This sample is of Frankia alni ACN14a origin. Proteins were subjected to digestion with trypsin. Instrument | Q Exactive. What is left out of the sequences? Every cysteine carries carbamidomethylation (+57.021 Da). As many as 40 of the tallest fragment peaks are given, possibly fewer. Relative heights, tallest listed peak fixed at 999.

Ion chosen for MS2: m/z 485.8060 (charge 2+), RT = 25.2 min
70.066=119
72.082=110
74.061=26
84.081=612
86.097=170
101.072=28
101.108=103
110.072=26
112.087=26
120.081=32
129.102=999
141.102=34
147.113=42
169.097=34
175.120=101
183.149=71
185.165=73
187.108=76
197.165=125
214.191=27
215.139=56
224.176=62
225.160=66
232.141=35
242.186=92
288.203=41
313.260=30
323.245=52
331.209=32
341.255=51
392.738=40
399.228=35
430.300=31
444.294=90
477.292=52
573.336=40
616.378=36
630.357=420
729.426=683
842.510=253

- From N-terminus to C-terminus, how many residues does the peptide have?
  The peptide is 9 residues long.

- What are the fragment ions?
  175.12: y1+
232.14: y2+
331.21: y3+
444.29: y4+
573.34: y5+
630.36: y6+
729.43: y7+
842.51: y8+
242.19: b2+
341.26: b3+
224.18: b2-H2O+
225.16: b2-NH3+
323.25: b3-H2O+
101.11: a1+
214.19: a2+
313.26: a3+
477.29: precursor-NH3++
399.23: internal-LVGE
72.08: immonium V
84.08: immonium K-NH3
86.10: immonium L/I
112.09: immonium R-NH3

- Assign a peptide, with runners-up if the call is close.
  KLVGEIVGR - confident

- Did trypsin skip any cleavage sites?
  1, on the C-terminal side of K1.

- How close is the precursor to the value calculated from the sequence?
  The error is +0.3 ppm relative to the theoretical m/z of 485.8058.